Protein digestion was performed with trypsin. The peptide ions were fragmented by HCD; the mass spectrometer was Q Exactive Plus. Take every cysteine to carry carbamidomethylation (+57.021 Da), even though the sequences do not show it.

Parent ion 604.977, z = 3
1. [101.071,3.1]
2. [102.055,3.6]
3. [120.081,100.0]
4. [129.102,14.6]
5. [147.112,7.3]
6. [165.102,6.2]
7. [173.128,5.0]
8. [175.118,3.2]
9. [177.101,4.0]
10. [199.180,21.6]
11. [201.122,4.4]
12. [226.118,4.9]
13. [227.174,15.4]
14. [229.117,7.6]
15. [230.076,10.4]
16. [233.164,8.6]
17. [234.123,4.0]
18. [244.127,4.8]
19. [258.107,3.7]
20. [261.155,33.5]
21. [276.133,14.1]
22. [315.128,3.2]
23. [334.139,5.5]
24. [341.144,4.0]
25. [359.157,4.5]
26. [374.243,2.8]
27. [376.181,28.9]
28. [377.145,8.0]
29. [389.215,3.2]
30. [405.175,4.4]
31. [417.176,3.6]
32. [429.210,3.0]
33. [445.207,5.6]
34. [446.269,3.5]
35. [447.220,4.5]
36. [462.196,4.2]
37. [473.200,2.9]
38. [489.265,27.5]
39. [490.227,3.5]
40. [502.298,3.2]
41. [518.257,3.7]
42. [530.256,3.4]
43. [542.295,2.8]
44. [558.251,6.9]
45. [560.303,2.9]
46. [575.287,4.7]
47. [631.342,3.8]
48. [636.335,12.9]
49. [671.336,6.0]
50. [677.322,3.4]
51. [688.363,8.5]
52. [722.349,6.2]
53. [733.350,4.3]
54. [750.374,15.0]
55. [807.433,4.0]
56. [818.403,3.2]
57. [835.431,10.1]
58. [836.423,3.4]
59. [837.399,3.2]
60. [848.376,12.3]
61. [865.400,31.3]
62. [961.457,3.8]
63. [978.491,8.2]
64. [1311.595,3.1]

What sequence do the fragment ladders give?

With m/z 604.977 and charge 3+, the precursor has a neutral mass of 1811.909 Da.

y series, C-terminal residue first, counted from water plus a proton (19.018):
y1 147.112: +128.094 = K
y2 261.155: +114.043 = N
y3 376.181: +115.026 = D
y4 489.265: +113.084 = L/I
y5 636.335: +147.070 = F
y6 750.374: +114.039 = N
y7 865.400: +115.026 = D
y8 978.491: +113.091 = L/I
From the last y ion to the intact peptide (MH+): 834.43 = a gap that this step does not resolve

b ions read from the N-terminal end; the starting point is a proton (1.007):
b2 227.174: +226.167 = maybe L/I + L/I
b3 374.243: +147.069 = F
b4 502.298: +128.055 = Q
b5 631.342: +129.044 = E
b6 688.363: +57.021 = G
b7 835.431: +147.068 = F

Combined: <gap 226.167>FQEGFLDNFLDNK. These steps give only the mass of each gap. L stands for leucine or isoleucine, which have the same mass.

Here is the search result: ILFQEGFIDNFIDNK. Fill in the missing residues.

Gap 226.167 -> IL (226.168)
Total: 1811.909 Da calculated, 1811.909 Da from the precursor.

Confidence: near certain
Fragment annotation: Imm-Q (101.071); Imm-E (102.055); Imm-F (120.081); y1-18 (129.102); y1 (147.112); a2 (199.180); int ID-28 (201.122); b2 (227.174); int ID (229.117); int DN (230.076); y2-17 (244.127); int QE (258.107); y2 (261.155); int FQ (276.133); int QEG (315.128); int EGF (334.139); y3-17 (359.157); b3 (374.243); y3 (376.181); int DNF (377.145); int LFQ (389.215); int FQE (405.175); int EGFI (447.220); int FQEG (462.196); y4 (489.265); int FIDN (490.227); b4 (502.298); int LFQE (518.257); b5 (631.342); y5 (636.335); b6-17 (671.336); b6 (688.363); y6-17 (733.350); y6 (750.374); a7 (807.433); b7-17 (818.403); b7 (835.431); y7-17 (848.376); y7 (865.400); y8-17 (961.457); y8 (978.491)